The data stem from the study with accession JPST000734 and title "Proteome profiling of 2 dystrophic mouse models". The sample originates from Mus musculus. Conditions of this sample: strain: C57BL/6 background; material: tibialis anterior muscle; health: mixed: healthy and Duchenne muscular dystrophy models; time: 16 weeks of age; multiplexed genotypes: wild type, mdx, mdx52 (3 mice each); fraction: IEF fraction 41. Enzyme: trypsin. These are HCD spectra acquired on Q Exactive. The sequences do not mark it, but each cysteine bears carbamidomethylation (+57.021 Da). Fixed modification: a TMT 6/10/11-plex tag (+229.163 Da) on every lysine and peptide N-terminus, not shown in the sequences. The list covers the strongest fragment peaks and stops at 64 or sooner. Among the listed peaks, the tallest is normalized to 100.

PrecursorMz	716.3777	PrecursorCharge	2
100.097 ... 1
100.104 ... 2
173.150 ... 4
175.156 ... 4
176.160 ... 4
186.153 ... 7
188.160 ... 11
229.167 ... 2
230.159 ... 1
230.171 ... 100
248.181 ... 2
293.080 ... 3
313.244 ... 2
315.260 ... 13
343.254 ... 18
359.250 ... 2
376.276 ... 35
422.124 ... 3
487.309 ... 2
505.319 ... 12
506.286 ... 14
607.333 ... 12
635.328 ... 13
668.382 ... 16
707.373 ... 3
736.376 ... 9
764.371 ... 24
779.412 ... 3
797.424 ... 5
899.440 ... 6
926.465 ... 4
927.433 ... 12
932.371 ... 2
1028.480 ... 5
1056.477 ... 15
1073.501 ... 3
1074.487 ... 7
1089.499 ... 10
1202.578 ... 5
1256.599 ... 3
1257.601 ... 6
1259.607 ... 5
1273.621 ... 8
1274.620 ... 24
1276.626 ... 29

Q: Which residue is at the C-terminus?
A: K, lysine.

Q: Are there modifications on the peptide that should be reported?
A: Yes, the following: dioxidation on M2.

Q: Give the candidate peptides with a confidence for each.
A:
- LM(diox)EEYEK [90%]

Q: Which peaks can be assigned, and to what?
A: cleaved tag 230.171, internal-M(diox)E 293.080, a1+ 315.260, b1+ 343.254, y1-NH3+ 359.250, y1+ 376.276, internal-M(diox)EE 422.124, y2-H2O+ 487.309, y2+ 505.319, b2+ 506.286, a3+ 607.333, b3+ 635.328, y3+ 668.382, precursor-H2O++ 707.373, a4+ 736.376, b4+ 764.371, y4-H2O+ 779.412, y4+ 797.424, a5+ 899.440, y5+ 926.465, b5+ 927.433, a6+ 1028.480, b6+ 1056.477, y6+ 1089.499

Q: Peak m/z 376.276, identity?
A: Assignment for m/z 376.276: y1+, i.e. the last residue (K), charge 1+.

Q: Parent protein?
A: Alpha-actinin-3 (Actn3, O88990), residues 288 to 294.

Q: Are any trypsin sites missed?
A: Count: 0.

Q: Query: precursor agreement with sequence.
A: Calculation gives m/z 716.3757, hence an error of +2.8 ppm.